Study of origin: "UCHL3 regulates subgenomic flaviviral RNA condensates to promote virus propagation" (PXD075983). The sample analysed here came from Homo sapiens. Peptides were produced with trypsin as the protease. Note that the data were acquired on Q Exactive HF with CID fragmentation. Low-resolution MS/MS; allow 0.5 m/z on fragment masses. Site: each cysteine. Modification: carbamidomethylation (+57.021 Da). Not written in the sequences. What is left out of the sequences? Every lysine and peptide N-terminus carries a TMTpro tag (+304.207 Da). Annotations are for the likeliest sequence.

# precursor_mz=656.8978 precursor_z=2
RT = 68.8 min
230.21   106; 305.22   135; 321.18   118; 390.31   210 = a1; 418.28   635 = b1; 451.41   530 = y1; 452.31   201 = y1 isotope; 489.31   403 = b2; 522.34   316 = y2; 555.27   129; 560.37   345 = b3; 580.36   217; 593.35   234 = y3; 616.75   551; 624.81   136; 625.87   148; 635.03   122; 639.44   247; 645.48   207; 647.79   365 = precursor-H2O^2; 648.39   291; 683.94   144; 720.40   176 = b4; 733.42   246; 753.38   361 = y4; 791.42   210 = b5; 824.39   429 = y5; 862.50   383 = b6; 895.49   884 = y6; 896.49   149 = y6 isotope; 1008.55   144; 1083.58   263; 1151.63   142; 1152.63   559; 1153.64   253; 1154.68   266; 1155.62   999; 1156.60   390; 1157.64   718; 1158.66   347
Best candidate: LAACAAK 99%
Monoisotopic mass: 1311.7830 Da; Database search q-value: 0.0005; Protein match: Protein PRRC2B (PRRC2B, Q5JSZ5); Protein positions: 522-528; Residues the ladder does not order: none